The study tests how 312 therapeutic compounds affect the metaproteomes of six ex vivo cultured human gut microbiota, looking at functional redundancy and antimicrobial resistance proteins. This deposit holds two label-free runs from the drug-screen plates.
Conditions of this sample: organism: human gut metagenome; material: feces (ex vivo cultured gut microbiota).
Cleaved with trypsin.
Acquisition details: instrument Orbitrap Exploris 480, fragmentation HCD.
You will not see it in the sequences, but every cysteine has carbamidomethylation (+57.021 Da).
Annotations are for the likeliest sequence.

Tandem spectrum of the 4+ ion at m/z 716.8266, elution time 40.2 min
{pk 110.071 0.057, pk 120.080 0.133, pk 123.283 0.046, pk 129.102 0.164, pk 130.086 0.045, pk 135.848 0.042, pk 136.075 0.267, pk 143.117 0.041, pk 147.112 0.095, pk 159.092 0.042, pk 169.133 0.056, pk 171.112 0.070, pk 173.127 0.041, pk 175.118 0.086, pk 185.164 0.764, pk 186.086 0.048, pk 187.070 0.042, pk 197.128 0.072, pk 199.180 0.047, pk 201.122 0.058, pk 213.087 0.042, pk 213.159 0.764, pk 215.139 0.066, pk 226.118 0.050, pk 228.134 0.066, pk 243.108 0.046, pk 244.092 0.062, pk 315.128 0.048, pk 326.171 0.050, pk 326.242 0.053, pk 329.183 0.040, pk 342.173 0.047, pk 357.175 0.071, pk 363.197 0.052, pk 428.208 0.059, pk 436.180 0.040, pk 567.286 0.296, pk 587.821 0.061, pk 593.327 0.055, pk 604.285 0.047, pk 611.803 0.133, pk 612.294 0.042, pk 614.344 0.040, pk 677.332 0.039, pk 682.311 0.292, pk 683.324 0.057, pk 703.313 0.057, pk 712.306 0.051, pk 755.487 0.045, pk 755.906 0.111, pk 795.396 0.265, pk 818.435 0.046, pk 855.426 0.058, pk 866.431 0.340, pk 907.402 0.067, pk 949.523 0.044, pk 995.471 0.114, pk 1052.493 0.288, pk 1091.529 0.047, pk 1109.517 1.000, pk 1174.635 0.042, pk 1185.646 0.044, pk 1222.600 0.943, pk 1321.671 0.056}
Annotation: 136.075 -> Imm-Y, 129.102 -> y_1-18, 120.080 -> Imm-F, 147.112 -> y_1, 907.402 -> y_7, 703.313 -> b_12-18^2+, 110.071 -> Imm-H, 604.285 -> b_10^2+, 130.086 -> y_1-17, 436.180 -> y_3, 677.332 -> y_5
Top hit: MVHVHVDQFNESLEYETEQLCEK
Est. probability: 60%